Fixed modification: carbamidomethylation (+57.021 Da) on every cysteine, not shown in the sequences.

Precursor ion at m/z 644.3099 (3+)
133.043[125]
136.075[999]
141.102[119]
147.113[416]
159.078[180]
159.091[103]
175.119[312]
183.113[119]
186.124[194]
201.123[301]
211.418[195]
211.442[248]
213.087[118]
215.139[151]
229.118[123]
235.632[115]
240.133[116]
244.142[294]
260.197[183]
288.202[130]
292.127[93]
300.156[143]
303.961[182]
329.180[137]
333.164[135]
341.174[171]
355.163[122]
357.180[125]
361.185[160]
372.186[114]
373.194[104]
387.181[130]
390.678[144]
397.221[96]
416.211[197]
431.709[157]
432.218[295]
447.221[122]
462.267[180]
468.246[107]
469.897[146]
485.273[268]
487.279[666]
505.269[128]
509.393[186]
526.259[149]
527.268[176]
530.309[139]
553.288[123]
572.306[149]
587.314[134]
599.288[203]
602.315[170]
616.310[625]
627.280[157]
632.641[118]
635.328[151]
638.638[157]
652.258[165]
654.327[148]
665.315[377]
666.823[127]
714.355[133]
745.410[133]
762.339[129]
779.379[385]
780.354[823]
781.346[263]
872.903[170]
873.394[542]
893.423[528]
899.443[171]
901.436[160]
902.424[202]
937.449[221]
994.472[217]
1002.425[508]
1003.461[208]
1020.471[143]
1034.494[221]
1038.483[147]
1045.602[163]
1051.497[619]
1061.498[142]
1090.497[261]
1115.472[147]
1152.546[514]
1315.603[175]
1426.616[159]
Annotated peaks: 147.113 (y1 +K), 665.315 (y4 +CW(ox)R), 333.164 (y4^2), 780.354 (y5 +D), 390.678 (y5^2), 893.423 (y6 +L), 447.221 (y6^2), 994.472 (y7 +T), 1051.497 (y8 +G), 526.259 (y8^2), 1152.546 (y9 +T), 1315.603 (y10 +Y), 873.394 (y14^2), 186.124 (b2 +KG), 372.186 (b4 +AD), 485.273 (b5 +I), 616.310 (b6 +M), 779.379 (b7 +Y), 937.449 (b9 +TG), 1038.483 (b10 +T), 1426.616 (b13 +LDC), 487.279 (y3-H2O), 240.133 (b3-NH3), 355.163 (b4-NH3), 468.246 (b5-NH3), 599.288 (b6-NH3), 762.339 (b7-NH3), 431.709 (b8-H2O^2), 1020.471 (b10-H2O), 638.638 (precursor-NH3^3), 159.078 (TG internal), 201.123 (DI-CO internal), 215.139 (TL internal), 229.118 (DI internal), 300.156 (ADI internal), 133.043 (immonium C(cam)), 136.075 (immonium Y), 159.091 (immonium W)
Ranking:
1. KGADIMYTGTLDCW(ox)RK (confidence 75%)
2. none of these (confidence 25%)
Measured neutral mass: 1929.908 Da

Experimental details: organism=Mus musculus. Digestion of the proteins employed trypsin. Data were collected with HCD fragmentation on Q Exactive HF.